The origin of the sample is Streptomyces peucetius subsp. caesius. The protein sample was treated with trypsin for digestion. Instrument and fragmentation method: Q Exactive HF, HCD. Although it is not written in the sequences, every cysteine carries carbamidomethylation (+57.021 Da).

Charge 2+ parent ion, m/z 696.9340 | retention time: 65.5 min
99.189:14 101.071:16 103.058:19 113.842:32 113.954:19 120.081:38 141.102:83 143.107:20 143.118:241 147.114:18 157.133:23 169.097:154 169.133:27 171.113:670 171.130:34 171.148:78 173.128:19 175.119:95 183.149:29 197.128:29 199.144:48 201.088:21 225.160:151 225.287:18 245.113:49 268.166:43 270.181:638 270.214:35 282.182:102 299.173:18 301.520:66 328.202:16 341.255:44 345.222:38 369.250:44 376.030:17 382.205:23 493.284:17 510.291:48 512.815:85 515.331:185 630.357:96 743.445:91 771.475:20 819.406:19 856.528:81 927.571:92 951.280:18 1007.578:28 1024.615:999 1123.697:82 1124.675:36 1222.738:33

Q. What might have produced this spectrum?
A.
* AVVVPALLDVAGLR - 99%

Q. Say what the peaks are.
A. 1024.615 is y10 | 171.113 is b2 | 270.181 is b3 | 143.118 is a2 | 515.331 is y5 | 169.097 is int(PA) | 282.182 is int(PAL) | 630.357 is y6 | 175.119 is y1 | 927.571 is y9 | 743.445 is y7 | 512.815 is y10++ | 141.102 is int(PA-CO) | 1123.697 is y11 | 856.528 is y8 | 171.148 is int(VV-CO) | 510.291 is int(PALLD) | 199.144 is int(VV) | 369.250 is b4 | 341.255 is a4 | 268.166 is int(VPA) | 345.222 is y3 | 1222.738 is y12 | 197.128 is int(VP) | 1007.578 is y10-NH3 | 169.133 is int(VP-CO) | 328.202 is y3-NH3

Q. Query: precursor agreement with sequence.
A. By calculation the m/z is 696.9323, which means an error of +2.4 ppm.

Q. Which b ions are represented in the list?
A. b2, b3 and b4.